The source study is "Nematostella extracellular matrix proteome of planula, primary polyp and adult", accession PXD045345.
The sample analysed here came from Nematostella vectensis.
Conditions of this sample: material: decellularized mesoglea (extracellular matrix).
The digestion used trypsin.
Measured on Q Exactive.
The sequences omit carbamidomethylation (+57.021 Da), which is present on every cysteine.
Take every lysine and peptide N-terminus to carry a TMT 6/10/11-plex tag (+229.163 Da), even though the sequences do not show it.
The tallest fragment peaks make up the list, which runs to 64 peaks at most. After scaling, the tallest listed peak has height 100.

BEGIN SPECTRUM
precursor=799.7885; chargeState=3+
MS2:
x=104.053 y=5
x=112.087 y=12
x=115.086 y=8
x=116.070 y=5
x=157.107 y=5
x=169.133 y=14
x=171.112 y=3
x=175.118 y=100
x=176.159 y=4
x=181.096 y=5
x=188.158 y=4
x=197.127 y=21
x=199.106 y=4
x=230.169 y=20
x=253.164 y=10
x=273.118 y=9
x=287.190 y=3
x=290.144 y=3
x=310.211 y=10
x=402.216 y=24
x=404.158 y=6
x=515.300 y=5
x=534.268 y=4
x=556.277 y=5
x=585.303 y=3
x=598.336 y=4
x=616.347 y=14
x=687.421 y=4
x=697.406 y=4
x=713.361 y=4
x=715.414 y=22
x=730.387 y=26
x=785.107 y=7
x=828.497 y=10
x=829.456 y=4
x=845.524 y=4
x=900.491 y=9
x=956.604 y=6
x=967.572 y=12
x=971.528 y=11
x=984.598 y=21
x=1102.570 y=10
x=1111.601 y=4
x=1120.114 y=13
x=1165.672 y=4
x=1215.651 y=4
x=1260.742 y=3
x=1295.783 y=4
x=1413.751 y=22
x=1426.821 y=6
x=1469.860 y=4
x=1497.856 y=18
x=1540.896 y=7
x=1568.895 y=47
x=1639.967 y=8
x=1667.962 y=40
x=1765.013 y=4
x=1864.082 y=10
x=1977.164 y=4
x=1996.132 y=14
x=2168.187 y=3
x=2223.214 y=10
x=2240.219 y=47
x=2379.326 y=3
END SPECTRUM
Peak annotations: {"y1 +R": 175.12, "y2 +D": 290.14, "y4 +IM": 534.27, "y6 +PV": 730.39, "y7 +V": 829.46, "y8 +A": 900.49, "y9 +A": 971.53, "y10 +M": 1102.57, "y11 +L": 1215.65, "y13 +PT": 1413.75, "y18": 1996.13, "b1 +G": 287.19, "b2 +D": 402.22, "b3 +L": 515.30, "b4 +T": 616.35, "b5 +V": 715.41, "b6 +L": 828.50, "b7 +R": 984.60, "b10 +PTL": 1295.78, "b11 +M": 1426.82, "b12 +A": 1497.86, "b13 +A": 1568.90, "b14 +V": 1667.96, "b15 +P": 1765.01, "b16 +V": 1864.08, "b17 +I": 1977.16, "b19 +MD": 2223.21, "y1-H2O": 157.11, "y2-NH3": 273.12, "y3-NH3": 404.16, "y6-NH3": 713.36, "b4-H2O": 598.34, "b5-H2O": 697.41, "b7-NH3": 967.57, "b9-NH3": 1165.67, "a5": 687.42, "a7": 956.60, "a12": 1469.86, "a13": 1540.90, "a14": 1639.97, "int VP-CO": 169.13, "int AV": 171.11, "int PT-H2O": 181.10, "int VP": 197.13, "int PT": 199.11, "int PVI": 310.21, "int PVIMD": 556.28, "int PTLMAA": 585.30, "M immonium": 104.05, "R-NH3 immonium": 112.09, "intact tag": 230.17}
What it could be:
1. GDLTVLRPTLMAAVPVIMDR (99%)
Formula: C103[13C]4H186N27[15N]O29S2; Share of listed intensity explained: 85%; Bond coverage: 18 of 19; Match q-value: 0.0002; Source protein: long-chain-fatty-acid--CoA ligase (NEMVEDRAFT_v1g195566, A7T2D4); Protein's organism: Nematostella vectensis